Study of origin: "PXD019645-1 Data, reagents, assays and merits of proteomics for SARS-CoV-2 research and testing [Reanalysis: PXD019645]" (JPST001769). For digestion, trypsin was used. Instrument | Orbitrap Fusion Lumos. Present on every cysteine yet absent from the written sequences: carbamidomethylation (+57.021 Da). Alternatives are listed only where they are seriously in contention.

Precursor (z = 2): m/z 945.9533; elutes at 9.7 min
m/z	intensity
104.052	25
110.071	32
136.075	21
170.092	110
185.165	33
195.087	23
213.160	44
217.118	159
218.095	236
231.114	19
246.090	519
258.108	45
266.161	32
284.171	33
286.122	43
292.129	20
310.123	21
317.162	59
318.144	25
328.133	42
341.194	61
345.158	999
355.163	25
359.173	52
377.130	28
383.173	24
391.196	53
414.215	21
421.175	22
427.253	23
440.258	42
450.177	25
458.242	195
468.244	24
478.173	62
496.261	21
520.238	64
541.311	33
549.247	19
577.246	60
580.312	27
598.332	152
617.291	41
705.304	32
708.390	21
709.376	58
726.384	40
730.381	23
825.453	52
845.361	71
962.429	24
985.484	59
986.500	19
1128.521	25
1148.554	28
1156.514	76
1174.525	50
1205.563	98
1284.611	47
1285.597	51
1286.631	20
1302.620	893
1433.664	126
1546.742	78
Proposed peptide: NMVIMPGYCVQGTVGHK (near certain)
Modified residues: only the fixed ones; Bond coverage: 14 of 16; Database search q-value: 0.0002; Neutral mass: 1889.892 Da; Order not fixed by the main ion series: N1-M2, H16-K17
Marked peaks: y2 = 284.171, y3 = 341.194, y4 = 440.258, y5 = 541.311, y6 = 598.332, y7 = 726.384, y8 = 825.453, y9 = 985.484, y10 = 1148.554, y11 = 1205.563, y12 = 1302.620, y13 = 1433.664, y14 = 1546.742, b2 = 246.090, b3 = 345.158, b4 = 458.242, y2-18 = 266.161, y6-18 = 580.312, y12-18 = 1284.611, y12-17 = 1285.597, b3-17 = 328.133, a2 = 218.095, a3 = 317.162, internal VI-28 = 185.165, internal GH = 195.087, internal VI = 213.160, internal MV = 231.114, internal MPG = 286.122, internal PGY = 318.144, internal PGYC = 478.173, internal PGYCV = 577.246, internal PGYCVQ = 705.304, Imm-M = 104.052, Imm-H = 110.071, Imm-Y = 136.075